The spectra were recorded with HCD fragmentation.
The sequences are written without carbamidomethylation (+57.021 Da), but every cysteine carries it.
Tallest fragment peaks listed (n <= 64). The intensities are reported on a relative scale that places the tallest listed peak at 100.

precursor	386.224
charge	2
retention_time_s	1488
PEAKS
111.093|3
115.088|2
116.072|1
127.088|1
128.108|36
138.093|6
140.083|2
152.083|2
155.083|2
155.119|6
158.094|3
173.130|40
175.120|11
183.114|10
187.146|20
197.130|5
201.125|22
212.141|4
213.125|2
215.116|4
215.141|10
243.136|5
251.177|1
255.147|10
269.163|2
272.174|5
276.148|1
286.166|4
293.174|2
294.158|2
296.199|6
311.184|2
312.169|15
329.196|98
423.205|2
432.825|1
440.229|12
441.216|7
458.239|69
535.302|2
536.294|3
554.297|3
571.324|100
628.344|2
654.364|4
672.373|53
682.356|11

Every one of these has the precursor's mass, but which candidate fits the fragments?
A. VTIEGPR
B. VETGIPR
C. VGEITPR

Answer: A

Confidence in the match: 99%
Assignments:
internal GP-28: 127.088
internal GP: 155.083
y1-17: 158.094
a2: 173.130
y1: 175.120
b2-18: 183.114
internal TI-28: 187.146
internal TI-18: 197.130
b2: 201.125
internal TI: 215.141
internal IE: 243.136
y2-17: 255.147
y2: 272.174
y5^2+: 286.166
b3-18: 296.199
y3-18: 311.184
y3-17: 312.169
y3: 329.196
y4-18: 440.229
y4-17: 441.216
y4: 458.239
y5-17: 554.297
y5: 571.324
y6-18: 654.364
y6: 672.373